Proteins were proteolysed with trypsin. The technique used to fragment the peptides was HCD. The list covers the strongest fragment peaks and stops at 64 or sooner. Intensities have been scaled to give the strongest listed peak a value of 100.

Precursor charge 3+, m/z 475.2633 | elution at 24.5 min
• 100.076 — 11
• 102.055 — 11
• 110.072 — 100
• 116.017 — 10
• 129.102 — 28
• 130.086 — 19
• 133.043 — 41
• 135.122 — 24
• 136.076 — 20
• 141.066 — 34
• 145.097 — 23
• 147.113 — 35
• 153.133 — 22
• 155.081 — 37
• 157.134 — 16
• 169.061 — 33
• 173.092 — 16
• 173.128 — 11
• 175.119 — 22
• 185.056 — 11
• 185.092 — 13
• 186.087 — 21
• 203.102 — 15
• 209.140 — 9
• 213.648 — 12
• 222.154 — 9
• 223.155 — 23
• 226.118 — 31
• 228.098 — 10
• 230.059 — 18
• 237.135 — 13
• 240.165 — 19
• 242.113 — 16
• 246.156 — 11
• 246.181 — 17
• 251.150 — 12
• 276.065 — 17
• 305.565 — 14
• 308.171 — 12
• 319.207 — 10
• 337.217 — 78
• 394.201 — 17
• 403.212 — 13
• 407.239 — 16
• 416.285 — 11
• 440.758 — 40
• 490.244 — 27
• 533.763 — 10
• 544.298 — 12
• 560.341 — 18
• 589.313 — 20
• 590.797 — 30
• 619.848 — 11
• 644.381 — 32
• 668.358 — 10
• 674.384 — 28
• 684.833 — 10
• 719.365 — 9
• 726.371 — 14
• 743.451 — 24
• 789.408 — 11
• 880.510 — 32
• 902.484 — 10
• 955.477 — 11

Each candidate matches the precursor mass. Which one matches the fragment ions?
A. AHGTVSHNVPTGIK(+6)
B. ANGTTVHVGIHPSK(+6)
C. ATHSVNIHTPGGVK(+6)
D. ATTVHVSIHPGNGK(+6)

B - ANGTTVHVGIHPSK(+6). b and y ions matched to peaks: 1 for A, 9 for B, 2 for C and 3 for D.

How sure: very high, 99%
Fragment assignments:
imm. H: 110.072
y1-H2O: 135.122
y1: 153.133
b2-NH3: 169.061
b2: 186.087
y2-H2O: 222.154
y2: 240.165
GIH internal: 308.171
y3-H2O: 319.207
y3: 337.217
HVGI internal: 407.239
y8²⁺: 440.758
y12²⁺: 619.848
y6: 644.381
y13-NH3²⁺: 668.358
y7: 743.451
y8: 880.510